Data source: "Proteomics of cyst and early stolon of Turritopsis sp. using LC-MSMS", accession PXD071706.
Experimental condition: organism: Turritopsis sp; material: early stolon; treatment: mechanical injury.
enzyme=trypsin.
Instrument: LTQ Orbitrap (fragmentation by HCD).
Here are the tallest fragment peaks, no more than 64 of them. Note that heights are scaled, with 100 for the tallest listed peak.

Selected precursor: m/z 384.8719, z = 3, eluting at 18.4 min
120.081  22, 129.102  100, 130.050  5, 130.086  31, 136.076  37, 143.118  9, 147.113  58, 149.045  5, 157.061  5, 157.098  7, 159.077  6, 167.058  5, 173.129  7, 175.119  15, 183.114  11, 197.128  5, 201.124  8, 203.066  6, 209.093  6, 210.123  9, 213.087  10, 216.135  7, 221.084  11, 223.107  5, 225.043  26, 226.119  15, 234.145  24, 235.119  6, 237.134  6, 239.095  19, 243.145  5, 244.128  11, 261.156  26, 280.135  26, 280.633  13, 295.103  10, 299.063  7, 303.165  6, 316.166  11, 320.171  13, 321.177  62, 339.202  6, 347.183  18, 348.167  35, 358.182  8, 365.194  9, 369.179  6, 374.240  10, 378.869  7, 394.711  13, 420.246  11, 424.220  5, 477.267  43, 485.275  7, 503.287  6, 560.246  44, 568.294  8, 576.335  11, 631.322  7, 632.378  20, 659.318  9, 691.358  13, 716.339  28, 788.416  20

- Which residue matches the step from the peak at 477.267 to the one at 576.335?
  They sit 99.068 apart, and that matches valine (V) (residue mass 99.068).

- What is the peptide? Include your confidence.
  QVHPDVGVSSK
P(correct): 0.99

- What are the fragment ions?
  147.113: y1; 234.145: y2; 321.177: y3; 420.246: y4; 477.267: y5; 576.335: y6; 691.358: y7; 788.416: y8; 394.711: y8^2+; 365.194: b3; 129.102: y1-18; 130.086: y1-17; 216.135: y2-18; 303.165: y3-18; 210.123: b2-18; 347.183: b3-18; 348.167: b3-17; 560.246: b5-17; 280.135: b5-18^2+; 659.318: b6-17; 716.339: b7-17; 358.182: b7-18^2+; 378.869: precursor-18^3+; 157.098: internal VG; 213.087: internal PD; 226.119: internal GVS-18; 235.119: internal HP; 237.134: internal VH; 244.128: internal GVS; 369.179: internal PDVG

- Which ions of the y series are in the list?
  y1, y2, y3, y4, y5, y6, y7 and y8.

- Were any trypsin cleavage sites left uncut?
  There are none.

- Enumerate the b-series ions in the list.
  b3.

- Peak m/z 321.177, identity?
  The signal at m/z 321.177 corresponds to y3, namely the last 3 residues (SSK), charge 1+.